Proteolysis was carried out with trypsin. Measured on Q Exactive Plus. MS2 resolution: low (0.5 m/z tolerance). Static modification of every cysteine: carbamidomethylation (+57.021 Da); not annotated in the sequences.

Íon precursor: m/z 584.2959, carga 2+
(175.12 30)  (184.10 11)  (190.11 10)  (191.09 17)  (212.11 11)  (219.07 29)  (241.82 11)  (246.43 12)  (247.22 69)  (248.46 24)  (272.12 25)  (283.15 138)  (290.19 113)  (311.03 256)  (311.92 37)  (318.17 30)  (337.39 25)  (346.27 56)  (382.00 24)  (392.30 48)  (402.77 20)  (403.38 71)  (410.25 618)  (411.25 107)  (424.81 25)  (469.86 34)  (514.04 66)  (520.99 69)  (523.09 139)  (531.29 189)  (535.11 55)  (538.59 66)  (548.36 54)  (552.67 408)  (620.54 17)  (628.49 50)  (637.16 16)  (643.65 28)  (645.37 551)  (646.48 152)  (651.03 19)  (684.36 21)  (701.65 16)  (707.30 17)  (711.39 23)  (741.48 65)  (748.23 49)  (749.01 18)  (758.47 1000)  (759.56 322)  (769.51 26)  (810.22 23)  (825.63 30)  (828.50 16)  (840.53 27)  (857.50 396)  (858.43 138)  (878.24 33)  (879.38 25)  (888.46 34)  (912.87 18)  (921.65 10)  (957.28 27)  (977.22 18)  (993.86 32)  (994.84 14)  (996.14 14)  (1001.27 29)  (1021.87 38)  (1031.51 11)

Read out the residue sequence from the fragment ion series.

The precursor at m/z 584.2959 with charge 2+ has a neutral mass of 1166.577 Da.

y series read C-terminus first; origin at water plus a proton (19.018):
y1 175.12: +156.10 = R
y2 290.19: +115.07 = D
y3 403.38: +113.19 = L/I
y4 531.29: +127.91 = K/Q
y5 645.37: +114.08 = N
y6 758.47: +113.10 = L/I
y7 857.50: +99.03 = V
Taking the last y ion from MH+ leaves 310.08 = a gap, perhaps F + Y, or M(+15.99) + Y

b series, read from the N-terminus, starting from a proton (1.007):
b2 311.03: +310.02 = a gap, perhaps F + Y, or M(+15.99) + Y
b3 410.25: +99.22 = V

Together the steps give [310.02]VLN(K/Q)LDR, with each open stretch written as its mass. L is written for L/I.

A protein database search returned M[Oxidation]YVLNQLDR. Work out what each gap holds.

M[Oxidation]Y accounts for the 310.02 gap (calc. 310.099).
Calculated mass 1166.575 Da; observed 1166.577 Da.

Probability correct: 0.99
Ions assigned: 758.47 y(6); 410.25 b(3); 645.37 y(5); 857.50 y(7); 759.56 y(6) 13C; 311.03 b(2); 531.29 y(4); 646.48 y(5) 13C; 283.15 a(2); 858.43 y(7) 13C; 290.19 y(2); 411.25 b(3) 13C; 403.38 y(3); 741.48 y(6)-NH3; 392.30 b(3)-H2O; 175.12 y(1); 840.53 y(7)-NH3; 272.12 y(2)-H2O